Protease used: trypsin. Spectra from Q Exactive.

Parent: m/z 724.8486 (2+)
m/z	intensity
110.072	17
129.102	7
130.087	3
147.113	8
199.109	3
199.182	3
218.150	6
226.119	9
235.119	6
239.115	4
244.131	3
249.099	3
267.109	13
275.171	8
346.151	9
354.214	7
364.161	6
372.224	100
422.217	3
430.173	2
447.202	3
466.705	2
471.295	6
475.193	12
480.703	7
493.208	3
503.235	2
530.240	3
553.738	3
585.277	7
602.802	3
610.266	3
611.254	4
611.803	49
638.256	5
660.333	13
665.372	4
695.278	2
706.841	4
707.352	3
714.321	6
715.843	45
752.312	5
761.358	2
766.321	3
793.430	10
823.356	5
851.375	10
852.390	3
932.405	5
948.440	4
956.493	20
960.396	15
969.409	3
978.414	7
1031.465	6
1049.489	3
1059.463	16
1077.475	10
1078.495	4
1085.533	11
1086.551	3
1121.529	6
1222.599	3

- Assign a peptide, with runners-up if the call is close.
  * EPHEYGAGHVPGAK (0.99)

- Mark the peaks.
  y4 372.224 | y12^2 611.803 | prec-H2O^2 715.843 | y10 956.493 | imm. H 110.072 | b10-H2O 1059.463 | b9-H2O 960.396 | y13^2 660.333 | internal-HE 267.109 | b4-H2O 475.193 | y11 1085.533 | y9 793.430 | b10 1077.475 | internal-PGA 226.119 | b3-H2O 346.151 | y3 275.171 | y1 147.113 | y1-H2O 129.102 | b9-H2O^2 480.703 | b9 978.414 | y4-H2O 354.214 | internal-PH 235.119 | b3 364.161 | y5 471.295 | y2 218.150 | b5-H2O 638.256 | internal-HE-CO 239.115 | y7 665.372 | y12 1222.599 | y12-H2O^2 602.802 | b7-H2O 766.321 | b10-H2O^2 530.240 | a2 199.109 | b4 493.208 | internal-HE-H2O 249.099 | y1-NH3 130.087 | internal-HEY 430.173 | b6-H2O 695.278

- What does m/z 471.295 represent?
  m/z 471.295 is due to y5, that is, the last 5 residues (VPGAK), charge 1+.

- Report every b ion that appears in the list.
  b3, b4, b9 and b10.

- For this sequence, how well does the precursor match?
  The computed m/z is 724.8495; the error is therefore -1.2 ppm.

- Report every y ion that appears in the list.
  y1, y2, y3, y4, y5, y7, y9, y10, y11, y12 and y13.